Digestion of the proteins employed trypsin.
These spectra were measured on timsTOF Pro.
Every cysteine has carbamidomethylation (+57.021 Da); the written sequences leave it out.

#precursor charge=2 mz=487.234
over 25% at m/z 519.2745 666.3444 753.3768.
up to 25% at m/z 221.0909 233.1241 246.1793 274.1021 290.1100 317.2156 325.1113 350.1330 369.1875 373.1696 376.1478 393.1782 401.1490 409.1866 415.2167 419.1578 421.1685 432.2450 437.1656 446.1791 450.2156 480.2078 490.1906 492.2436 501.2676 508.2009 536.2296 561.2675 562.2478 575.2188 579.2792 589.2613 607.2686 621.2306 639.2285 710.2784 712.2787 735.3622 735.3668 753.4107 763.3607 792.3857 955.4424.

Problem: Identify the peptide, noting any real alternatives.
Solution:
  GYSFSDAVK (secure, 99%)

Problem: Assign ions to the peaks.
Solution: b2+ 221.0909, y2+ 246.1793, internal-SDA 274.1021, b3-H2O+ 290.1100, y3+ 317.2156, internal-FSD 350.1330, internal-SDAV 373.1696, y4-NH3+ 415.2167, internal-FSDA 421.1685, y4+ 432.2450, internal-SFSD 437.1656, y8-NH3++ 450.2156, y5-H2O+ 501.2676, y5+ 519.2745, b6-H2O+ 639.2285, y6+ 666.3444, b7-H2O+ 710.2784, y7-H2O+ 735.3668, y7+ 753.3768

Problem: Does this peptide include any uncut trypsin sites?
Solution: Missed cleavages: none.

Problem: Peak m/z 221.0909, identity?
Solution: Identity of m/z 221.0909: b2+ - the first 2 residues (GY), charge 1+.